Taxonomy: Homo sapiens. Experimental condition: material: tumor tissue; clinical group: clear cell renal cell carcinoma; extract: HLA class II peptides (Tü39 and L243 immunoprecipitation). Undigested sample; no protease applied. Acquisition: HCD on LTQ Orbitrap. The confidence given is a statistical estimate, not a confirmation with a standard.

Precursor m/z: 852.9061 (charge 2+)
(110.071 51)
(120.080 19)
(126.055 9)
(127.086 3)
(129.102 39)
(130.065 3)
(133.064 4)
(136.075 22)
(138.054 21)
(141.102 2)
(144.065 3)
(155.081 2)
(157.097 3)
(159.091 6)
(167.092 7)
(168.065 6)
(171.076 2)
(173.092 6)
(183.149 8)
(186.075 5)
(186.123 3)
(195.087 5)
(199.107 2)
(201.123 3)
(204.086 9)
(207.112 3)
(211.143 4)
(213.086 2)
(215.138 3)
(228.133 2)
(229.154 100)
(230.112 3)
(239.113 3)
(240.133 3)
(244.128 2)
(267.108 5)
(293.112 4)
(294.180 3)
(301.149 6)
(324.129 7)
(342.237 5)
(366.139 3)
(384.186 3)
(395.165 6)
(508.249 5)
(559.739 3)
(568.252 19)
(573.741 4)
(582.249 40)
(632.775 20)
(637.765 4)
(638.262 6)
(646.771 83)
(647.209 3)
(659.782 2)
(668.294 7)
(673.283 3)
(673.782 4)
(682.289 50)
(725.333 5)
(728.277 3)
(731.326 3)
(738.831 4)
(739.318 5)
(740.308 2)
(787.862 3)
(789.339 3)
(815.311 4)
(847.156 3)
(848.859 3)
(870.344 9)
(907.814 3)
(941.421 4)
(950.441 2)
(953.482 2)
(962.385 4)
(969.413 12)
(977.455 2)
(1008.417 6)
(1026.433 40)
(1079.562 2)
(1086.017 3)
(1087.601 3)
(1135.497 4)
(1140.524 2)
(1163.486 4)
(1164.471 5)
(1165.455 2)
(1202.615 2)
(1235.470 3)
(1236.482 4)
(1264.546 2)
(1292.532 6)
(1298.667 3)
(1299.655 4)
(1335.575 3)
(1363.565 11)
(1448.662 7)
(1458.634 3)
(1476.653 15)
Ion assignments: y2 229.154, y3 342.237, b2 186.123, b3 301.149, b8 870.344, b9 969.413, b10 1026.433, b11 1163.486, b11²⁺ 582.249, b12 1292.532, b12²⁺ 646.771, b13 1363.565, b13²⁺ 682.289, b14 1476.653, b14²⁺ 738.831, y2-H2O 211.143, b4-H2O 384.186, b10-H2O 1008.417, b11-NH3²⁺ 573.741, b12-H2O²⁺ 637.765, b12-NH3²⁺ 638.262, b13-H2O²⁺ 673.283, b13-NH3²⁺ 673.782, b14-H2O 1458.634, a9 941.421, a11 1135.497, a12 1264.546, a13 1335.575, a14 1448.662, int(VG-CO) 129.102, int(VG) 157.097, int(GH-CO) 167.092, int(GH) 195.087, int(HE-CO) 239.113, int(HE) 267.108, int(GHE) 324.129, int(GHEA) 395.165, imm(H) 110.071, imm(F) 120.080
Peptide candidates:
1. KGDTFSCMVGHEALPL (99%)
Modifications: none
Elemental formula: C74H117N19O23S2
Precursor error: -2.0 ppm
Intensity explained: 67%
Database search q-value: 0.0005
Stretches of unproven order: K1-G2, T4-M8, P15-L16